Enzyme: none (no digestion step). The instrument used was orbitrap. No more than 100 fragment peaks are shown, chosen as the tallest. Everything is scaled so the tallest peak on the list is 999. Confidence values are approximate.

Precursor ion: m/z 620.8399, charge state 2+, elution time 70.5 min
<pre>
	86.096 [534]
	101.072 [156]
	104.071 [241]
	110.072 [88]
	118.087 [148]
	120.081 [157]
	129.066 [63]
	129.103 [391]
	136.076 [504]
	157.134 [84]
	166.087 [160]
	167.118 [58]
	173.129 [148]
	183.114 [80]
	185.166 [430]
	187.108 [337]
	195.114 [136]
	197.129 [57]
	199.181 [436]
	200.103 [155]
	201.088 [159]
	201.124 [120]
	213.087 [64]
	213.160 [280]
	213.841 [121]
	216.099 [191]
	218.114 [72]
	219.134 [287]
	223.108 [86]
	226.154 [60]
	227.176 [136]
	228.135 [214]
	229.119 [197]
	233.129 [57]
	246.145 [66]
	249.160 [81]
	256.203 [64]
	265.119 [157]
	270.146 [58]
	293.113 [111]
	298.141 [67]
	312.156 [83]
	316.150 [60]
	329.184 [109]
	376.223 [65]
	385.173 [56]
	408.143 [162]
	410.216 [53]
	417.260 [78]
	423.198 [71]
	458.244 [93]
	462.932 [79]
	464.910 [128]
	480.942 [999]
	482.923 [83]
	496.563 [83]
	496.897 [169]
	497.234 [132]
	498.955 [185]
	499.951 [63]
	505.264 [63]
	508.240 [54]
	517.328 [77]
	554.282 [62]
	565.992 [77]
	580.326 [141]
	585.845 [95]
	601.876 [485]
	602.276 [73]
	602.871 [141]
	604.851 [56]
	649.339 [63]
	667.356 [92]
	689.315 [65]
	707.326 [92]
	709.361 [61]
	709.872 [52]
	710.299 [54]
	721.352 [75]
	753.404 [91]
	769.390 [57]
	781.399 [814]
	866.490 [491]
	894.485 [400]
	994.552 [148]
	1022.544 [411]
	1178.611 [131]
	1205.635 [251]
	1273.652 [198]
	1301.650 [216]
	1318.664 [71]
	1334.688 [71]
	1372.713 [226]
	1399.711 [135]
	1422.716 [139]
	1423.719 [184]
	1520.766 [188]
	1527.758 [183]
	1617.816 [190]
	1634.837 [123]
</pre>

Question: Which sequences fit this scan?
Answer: RLFYSNIQTV
P(correct): 99%
Alternative assignments: none close

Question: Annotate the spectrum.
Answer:
m/z 781.399: b6
m/z 86.096: Imm-L/I
m/z 136.076: Imm-Y
m/z 866.490: a7
m/z 1022.544: b8
m/z 894.485: b7
m/z 219.134: y2
m/z 120.081: Imm-F
m/z 101.072: Imm-Q
m/z 994.552: a8
m/z 118.087: y1
m/z 580.326: b4
m/z 201.124: y2-H2O
m/z 329.184: y3-H2O
m/z 667.356: b5
m/z 753.404: a6
m/z 417.260: b3

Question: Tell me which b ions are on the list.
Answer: b3, b4, b5, b6, b7 and b8.

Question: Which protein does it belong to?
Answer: DNA-directed RNA polymerase II subunit RPB1 (POLR2A, P24928), residues 666 to 675.

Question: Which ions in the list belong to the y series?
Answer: y1 and y2.

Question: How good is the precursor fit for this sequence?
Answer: The calculated value is m/z 620.8379, and the resulting error is +3.3 ppm.